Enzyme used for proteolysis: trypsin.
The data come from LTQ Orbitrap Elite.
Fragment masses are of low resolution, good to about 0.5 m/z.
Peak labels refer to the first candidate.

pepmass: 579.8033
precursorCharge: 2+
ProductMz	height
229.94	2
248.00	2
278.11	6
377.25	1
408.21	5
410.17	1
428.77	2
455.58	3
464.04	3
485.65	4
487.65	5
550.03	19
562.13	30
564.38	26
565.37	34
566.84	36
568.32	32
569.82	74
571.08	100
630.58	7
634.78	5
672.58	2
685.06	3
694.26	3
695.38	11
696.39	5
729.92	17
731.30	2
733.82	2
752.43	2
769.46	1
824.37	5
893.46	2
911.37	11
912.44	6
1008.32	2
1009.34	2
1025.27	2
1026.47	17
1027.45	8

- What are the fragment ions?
    571.08 parent-H2O²⁺
  565.37 b5
  1026.47 y9
  911.37 y8
  695.38 y6
  1027.45 y9 13C
  912.44 y8 13C
  696.39 y6 13C
  824.37 y7
  408.21 y3
  464.04 b4
  893.46 y8-H2O
  248.00 b2

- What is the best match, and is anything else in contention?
  K[Label:2H(4)]DSETGENIR[Label:13C(6)] - almost certain

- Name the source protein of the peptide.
  Stress-70 protein, mitochondrial (HSPA9, P38646), residues 625 to 634.